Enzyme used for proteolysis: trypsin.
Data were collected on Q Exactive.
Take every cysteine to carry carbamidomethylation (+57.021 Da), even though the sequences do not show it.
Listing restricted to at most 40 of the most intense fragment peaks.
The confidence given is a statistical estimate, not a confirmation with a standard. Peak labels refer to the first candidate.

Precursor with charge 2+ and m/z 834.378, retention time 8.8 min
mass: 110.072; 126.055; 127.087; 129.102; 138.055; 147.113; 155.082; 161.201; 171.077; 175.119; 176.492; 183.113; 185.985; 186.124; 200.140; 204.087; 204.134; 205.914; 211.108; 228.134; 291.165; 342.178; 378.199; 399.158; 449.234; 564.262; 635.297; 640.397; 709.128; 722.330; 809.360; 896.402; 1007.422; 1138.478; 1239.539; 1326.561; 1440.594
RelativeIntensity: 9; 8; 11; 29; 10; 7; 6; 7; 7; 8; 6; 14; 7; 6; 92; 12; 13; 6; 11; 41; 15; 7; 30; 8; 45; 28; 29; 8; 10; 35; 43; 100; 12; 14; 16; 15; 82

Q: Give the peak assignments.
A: y1-H2O at 129.102, y1 at 147.113, y2-H2O at 186.124, a2 at 200.140, y2 at 204.134, b2-NH3 at 211.108, b2 at 228.134, y3 at 291.165, b4 at 342.178, y4 at 378.199, y5 at 449.234, y6 at 564.262, y7 at 635.297, y8 at 722.330, y9 at 809.360, y10 at 896.402, y11-NH3 at 1007.422, y12 at 1138.478, y13 at 1239.539, y14 at 1326.561

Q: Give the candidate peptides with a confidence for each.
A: NLGGSTNQSSSADASSGK
Estimated confidence: high, 99%
Competing matches: none close

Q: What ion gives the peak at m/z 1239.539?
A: The ion at m/z 1239.539 is y13, corresponding to the last 13 residues (TNQSSSADASSGK), charge 1+.

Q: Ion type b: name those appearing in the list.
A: b2 and b4.

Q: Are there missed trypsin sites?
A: None present.

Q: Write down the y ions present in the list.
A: y1, y2, y3, y4, y5, y6, y7, y8, y9, y10, y12, y13 and y14.